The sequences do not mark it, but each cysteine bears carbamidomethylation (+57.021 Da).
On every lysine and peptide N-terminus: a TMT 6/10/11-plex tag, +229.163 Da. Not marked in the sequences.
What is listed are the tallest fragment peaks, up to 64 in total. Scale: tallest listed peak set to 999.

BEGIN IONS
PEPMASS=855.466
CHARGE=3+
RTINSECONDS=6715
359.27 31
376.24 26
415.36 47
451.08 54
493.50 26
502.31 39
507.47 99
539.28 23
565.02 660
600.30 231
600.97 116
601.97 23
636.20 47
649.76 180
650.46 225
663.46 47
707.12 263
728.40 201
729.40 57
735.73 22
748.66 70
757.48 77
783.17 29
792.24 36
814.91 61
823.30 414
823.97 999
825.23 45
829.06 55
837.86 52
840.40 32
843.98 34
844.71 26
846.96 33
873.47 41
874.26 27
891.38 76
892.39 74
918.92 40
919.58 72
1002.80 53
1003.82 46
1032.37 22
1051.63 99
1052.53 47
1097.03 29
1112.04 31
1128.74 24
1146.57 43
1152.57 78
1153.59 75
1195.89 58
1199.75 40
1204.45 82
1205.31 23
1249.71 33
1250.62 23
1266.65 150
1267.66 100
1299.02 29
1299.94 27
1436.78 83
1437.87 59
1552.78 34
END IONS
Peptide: LKEAIDAVNTCYPEEVVR
Conf.: 99%
Competing matches: none found
Mods: only the fixed ones
Molecular formula: C107[13C]8H188N26[15N]2O35S
Intensity explained: 61%
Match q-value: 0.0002
From protein: Sperm-associated antigen 6 (PAPYR_1428, A0ABQ8USW8)
Protein positions: 469-486
Precursor neutral mass: 2563.376 Da
Order not shown by the fragments: L1-E3, A4-I5, C11-Y12, P13-E14, E15-V17
Identified fragments: 415.36 -> b3^2+, 502.31 -> y4, 507.47 -> b5^2+, 565.02 -> b6^2+, 600.30 -> b7^2+, 649.76 -> b8^2+, 707.12 -> b9^2+, 728.40 -> y6, 729.40 -> y6 13C, 757.48 -> b10^2+, 823.97 -> y14-H2O^2+, 873.47 -> y7-H2O, 1051.63 -> y8, 1052.53 -> y8 13C, 1128.74 -> b6, 1152.57 -> y9, 1195.89 -> b17^2+, 1199.75 -> b7, 1266.65 -> y10, 1267.66 -> y10 13C, 1436.78 -> y12, 1437.87 -> y12 13C

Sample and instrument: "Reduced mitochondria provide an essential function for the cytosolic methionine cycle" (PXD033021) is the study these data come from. The sample analysed here came from Paratrimastix pyriformis. Experimental condition: material: cells; tmt channels: differential centrifugation subcellular fractions (LOPIT). Protein digestion was performed with trypsin. Acquisition: CID on Orbitrap Fusion. Low-resolution MS/MS; allow 0.5 m/z on fragment masses.